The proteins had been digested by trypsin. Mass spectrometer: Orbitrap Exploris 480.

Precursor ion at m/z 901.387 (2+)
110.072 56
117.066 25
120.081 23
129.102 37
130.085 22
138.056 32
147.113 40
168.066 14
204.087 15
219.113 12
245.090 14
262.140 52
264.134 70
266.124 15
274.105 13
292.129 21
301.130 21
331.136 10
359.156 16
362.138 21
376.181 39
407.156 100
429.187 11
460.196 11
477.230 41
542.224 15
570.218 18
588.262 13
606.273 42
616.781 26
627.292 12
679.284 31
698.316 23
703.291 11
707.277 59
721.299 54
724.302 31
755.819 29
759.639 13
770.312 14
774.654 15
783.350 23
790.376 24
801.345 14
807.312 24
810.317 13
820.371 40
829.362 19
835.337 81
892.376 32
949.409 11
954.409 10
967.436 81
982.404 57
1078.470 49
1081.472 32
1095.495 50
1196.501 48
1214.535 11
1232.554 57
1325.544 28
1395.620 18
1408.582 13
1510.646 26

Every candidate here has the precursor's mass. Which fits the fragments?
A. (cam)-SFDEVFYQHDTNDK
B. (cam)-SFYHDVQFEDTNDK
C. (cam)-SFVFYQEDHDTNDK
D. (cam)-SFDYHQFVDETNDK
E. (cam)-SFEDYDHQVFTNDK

Answer: D

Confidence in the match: highly likely, 85%
Peak annotations:
- 110.072: imm H
- 117.066: a1
- 120.081: imm F
- 129.102: y1-18
- 130.085: y1-17
- 147.113: y1
- 262.140: y2
- 264.134: a2
- 266.124: int. HQ
- 292.129: b2
- 301.130: int. YH
- 359.156: y3-17
- 376.181: y3
- 407.156: b3
- 429.187: int. YHQ
- 477.230: y4
- 542.224: a4
- 570.218: b4
- 588.262: y5-18
- 606.273: y5
- 616.781: y10^2+
- 679.284: a5
- 698.316: y11^2+
- 703.291: y6-18
- 707.277: b5
- 721.299: y6
- 755.819: y12^2+
- 820.371: y7
- 829.362: y13^2+
- 835.337: b6
- 892.376: precursor-18^2+
- 954.409: a7
- 967.436: y8
- 982.404: b7
- 1078.470: y9-17
- 1081.472: b8
- 1095.495: y9
- 1196.501: b9
- 1214.535: y10-18
- 1232.554: y10
- 1325.544: b10
- 1395.620: y11
- 1408.582: b11-18
- 1510.646: y12